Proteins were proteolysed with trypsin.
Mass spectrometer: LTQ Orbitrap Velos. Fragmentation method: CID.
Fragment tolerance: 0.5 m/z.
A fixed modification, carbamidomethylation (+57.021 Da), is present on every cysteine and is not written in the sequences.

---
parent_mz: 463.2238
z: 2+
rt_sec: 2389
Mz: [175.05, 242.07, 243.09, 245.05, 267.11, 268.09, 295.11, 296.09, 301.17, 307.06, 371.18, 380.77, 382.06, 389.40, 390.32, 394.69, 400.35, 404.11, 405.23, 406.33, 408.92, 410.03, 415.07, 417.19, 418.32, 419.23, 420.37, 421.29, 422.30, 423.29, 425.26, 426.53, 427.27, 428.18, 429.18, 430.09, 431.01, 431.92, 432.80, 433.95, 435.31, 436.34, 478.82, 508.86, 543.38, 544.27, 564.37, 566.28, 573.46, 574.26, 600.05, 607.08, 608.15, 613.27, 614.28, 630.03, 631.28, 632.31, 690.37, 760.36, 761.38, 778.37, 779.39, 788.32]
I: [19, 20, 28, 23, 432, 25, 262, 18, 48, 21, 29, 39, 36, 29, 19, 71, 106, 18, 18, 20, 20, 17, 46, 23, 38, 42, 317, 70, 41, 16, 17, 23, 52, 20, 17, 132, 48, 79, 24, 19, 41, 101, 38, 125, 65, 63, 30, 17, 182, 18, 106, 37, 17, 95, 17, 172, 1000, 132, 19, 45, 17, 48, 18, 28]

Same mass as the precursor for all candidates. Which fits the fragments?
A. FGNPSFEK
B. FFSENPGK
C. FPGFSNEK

B, namely FFSENPGK.

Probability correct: 0.99
Peak annotations:
267.11 a2
295.11 b2
301.17 y3
613.27 y6-H2O
631.28 y6
632.31 y6+i
760.36 y7-H2O
778.37 y7